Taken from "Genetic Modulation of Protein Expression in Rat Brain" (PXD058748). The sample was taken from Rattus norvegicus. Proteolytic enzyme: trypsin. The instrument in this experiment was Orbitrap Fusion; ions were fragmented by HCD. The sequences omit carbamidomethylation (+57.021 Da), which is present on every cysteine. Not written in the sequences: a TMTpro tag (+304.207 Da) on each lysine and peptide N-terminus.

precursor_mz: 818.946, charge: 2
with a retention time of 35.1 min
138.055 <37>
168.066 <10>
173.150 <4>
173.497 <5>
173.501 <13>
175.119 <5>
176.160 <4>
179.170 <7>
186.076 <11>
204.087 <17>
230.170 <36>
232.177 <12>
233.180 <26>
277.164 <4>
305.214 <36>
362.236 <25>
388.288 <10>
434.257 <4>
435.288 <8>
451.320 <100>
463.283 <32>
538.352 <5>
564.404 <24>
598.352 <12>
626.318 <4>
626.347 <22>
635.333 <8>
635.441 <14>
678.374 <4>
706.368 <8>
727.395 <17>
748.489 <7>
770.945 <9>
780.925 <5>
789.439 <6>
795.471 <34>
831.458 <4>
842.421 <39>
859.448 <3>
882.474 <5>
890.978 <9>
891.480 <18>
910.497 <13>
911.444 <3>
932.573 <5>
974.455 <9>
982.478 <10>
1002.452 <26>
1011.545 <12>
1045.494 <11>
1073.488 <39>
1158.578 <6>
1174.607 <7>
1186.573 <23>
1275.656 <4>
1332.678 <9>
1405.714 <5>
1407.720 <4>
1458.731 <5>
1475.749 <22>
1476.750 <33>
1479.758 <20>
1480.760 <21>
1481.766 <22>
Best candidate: GTYTDCAIK
Reliability: 99%
Next best: none in contention
Mods: only the fixed ones | Theoretical neutral mass: 1635.8787 Da | Matched intensity: 53% | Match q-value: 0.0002 | Species: Rattus norvegicus
Matched peaks: 451.320 [y_1]; 842.421 [b_5]; 1073.488 [b_7]; 305.214 [cleaved tag]; 795.471 [y_4]; 463.283 [b_2]; 1002.452 [b_6]; 362.236 [b_1]; 564.404 [y_2]; 1186.573 [b_8]; 626.347 [b_3]; 727.395 [b_4]; 635.441 [y_3]; 910.497 [y_5]; 1011.545 [y_6]; 598.352 [a_3]; 1045.494 [a_7]; 974.455 [a_6]; 435.288 [a_2]; 1174.607 [y_7]; 1158.578 [a_8]; 1275.656 [y_8]